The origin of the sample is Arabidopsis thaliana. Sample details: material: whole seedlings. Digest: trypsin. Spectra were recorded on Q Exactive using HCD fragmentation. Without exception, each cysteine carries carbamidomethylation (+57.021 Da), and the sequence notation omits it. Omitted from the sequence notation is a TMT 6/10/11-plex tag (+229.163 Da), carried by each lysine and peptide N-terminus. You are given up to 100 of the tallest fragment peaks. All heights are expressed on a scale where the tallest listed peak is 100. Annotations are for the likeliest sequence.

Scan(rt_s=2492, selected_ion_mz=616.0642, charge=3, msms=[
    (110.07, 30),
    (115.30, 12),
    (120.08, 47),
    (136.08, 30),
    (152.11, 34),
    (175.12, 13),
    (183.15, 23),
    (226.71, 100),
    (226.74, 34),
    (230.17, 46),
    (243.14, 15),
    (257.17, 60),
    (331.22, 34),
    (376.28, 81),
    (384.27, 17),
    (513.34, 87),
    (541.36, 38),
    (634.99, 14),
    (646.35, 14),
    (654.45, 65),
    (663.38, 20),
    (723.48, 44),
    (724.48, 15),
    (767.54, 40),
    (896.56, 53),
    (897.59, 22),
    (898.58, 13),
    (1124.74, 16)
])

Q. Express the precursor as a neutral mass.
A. Mass (neutral) 1845.171 Da, computed as (m/z − 1.00728) × 3.

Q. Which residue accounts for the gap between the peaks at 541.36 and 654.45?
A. Gap: 113.09 | Match: leucine or isoleucine (L/I) | Residue mass: 113.08

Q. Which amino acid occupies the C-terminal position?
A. Residue: lysine (K).

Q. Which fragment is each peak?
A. 376.28 = y1 +K, 513.34 = y2 +H, 257.17 = y2(2+), 723.48 = y4 +PL, 331.22 = b1 +T, 541.36 = b3 +PL, 654.45 = b4 +L, 767.54 = b5 +L, 896.56 = b6 +E, 243.14 = internal LE, 110.07 = imm H, 230.17 = intact tag, 724.48 = y4 13C

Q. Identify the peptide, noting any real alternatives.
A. TPLLLELNPLHK
Match probability: 0.99

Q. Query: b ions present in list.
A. b1, b3, b4, b5 and b6.